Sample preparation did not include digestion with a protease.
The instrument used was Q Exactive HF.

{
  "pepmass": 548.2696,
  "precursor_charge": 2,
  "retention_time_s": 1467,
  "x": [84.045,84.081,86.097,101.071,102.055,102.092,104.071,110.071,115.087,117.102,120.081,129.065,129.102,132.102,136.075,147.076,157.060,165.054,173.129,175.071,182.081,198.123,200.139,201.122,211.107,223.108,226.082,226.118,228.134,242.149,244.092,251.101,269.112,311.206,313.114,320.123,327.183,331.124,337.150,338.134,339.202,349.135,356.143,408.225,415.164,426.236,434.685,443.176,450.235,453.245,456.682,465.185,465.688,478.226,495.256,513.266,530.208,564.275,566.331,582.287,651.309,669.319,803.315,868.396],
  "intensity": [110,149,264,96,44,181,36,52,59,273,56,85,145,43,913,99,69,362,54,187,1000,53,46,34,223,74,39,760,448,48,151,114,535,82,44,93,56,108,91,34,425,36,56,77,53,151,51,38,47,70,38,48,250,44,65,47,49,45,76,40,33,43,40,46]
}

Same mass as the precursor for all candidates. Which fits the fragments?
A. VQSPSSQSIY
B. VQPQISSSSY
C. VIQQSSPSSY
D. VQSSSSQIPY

Best fit: B

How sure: confident, 99%
Fragment annotation:
Imm-Q-NH3 84.045
Imm-L/I 86.097
Imm-Q 101.071
Imm-Y 136.075
int SS-CO 147.076
int SS-H2O 157.060
int IS-CO 173.129
int SS 175.071
y(1) 182.081
int QP-CO 198.123
a(2) 200.139
int IS 201.122
b(2)-NH3 211.107
int QP 226.118
b(2) 228.134
int QI 242.149
y(2)-H2O 251.101
y(2) 269.112
y(3)-H2O 338.134
int PQI 339.202
int SSSS 349.135
y(3) 356.143
int PQIS 426.236
y(4) 443.176
b(4) 453.245
int PQISS 513.266
y(5) 530.208
b(5) 566.331
y(8) 868.396